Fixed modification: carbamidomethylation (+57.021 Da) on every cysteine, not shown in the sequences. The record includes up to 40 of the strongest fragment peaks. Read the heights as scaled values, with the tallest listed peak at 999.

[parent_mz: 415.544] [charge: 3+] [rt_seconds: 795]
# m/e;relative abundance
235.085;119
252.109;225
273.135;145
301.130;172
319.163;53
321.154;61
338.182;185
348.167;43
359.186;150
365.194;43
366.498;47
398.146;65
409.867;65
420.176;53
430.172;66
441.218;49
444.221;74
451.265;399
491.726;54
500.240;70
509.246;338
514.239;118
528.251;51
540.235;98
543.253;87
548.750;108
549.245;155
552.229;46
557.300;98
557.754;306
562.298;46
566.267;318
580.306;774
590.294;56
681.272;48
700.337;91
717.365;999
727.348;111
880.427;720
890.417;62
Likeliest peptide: INHYHELYR [99%]
Mods: none | Chemical formula: C57H81N17O15 | Intensity explained: 81% | Bond coverage: 7 of 8 | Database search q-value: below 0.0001
What each peak is: {"252.11": "int NH", "273.14": "int HY-28", "301.13": "int HY", "321.15": "y2-17", "338.18": "y2", "348.17": "b3-17", "359.19": "y5(2+)", "365.19": "b3", "409.87": "parent-17(3+)", "430.17": "int YHE", "451.27": "y3", "500.24": "y7-18(2+)", "509.25": "y7(2+)", "528.25": "b4", "543.25": "int YHEL", "552.23": "int NHYH", "557.75": "y8-17(2+)", "562.30": "y4-18", "566.27": "y8(2+)", "580.31": "y4", "700.34": "y5-17", "717.37": "y5", "880.43": "y6", "890.42": "b7-17"}

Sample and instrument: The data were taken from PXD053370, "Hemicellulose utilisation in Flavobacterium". Organism: Flavobacterium sp. F52. The sample: strain: DSM2064 (UW101); material: whole cells; medium: minimal A medium with glucose. Digestion protease: trypsin. Source instrument: Orbitrap Fusion.